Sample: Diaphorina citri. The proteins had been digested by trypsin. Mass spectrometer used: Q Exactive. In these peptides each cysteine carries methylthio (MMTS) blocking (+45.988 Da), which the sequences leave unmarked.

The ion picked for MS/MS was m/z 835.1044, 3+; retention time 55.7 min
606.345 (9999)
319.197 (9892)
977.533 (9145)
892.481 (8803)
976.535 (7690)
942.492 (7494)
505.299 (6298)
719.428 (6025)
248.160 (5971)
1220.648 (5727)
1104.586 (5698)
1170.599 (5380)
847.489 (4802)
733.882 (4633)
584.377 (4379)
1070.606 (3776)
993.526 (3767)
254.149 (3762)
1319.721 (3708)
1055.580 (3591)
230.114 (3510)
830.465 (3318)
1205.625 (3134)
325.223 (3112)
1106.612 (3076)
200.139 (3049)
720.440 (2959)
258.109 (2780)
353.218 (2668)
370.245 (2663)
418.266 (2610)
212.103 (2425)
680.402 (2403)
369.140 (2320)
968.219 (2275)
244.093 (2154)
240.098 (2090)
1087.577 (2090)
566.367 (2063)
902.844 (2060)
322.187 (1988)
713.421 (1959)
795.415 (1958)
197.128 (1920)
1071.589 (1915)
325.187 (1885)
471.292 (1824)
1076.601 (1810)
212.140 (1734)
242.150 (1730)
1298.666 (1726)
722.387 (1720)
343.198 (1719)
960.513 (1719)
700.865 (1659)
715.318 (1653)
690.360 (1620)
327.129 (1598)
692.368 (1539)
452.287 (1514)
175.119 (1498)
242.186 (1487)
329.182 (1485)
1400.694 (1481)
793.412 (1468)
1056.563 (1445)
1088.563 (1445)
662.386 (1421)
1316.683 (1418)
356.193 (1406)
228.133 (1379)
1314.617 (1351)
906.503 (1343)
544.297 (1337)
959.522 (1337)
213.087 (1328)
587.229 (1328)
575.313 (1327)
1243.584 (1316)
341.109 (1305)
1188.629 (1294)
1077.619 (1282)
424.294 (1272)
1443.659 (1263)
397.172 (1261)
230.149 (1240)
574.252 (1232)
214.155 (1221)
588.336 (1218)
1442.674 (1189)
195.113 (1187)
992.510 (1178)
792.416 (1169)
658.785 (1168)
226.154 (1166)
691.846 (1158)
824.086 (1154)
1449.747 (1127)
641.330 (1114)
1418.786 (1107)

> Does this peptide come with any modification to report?
No, none.

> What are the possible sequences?
1. KIQTIENDLDQTQEQLTSVATK (very high)

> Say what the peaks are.
y2 248.160
y3 319.197
y4 418.266
y5 505.299
y6 606.345
y7 719.428
y8 847.489
y9 976.535
y10 1104.586
y11 1205.625
b2 242.186
b3 370.245
b4 471.292
b5 584.377
b6 713.421
b8 942.492
b9 1055.580
b10 1170.599
b11 1298.666
y2-H2O 230.149
y6-H2O 588.336
y8-NH3 830.465
b3-NH3 353.218
b5-H2O 566.367
b12-NH3^2+ 691.846
internal-QT-H2O 212.103
internal-IQ-CO 214.155
internal-QT 230.114
internal-QE-H2O 240.098
internal-IQ 242.150
internal-EN 244.093
internal-QE 258.109
internal-IQT-H2O 325.187
internal-IQT 343.198
y9 13C 977.533

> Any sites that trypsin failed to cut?
Uncut after K1; total 1.

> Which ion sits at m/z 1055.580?
m/z 1055.580: b9, the first 9 residues (KIQTIENDL), charge 1+.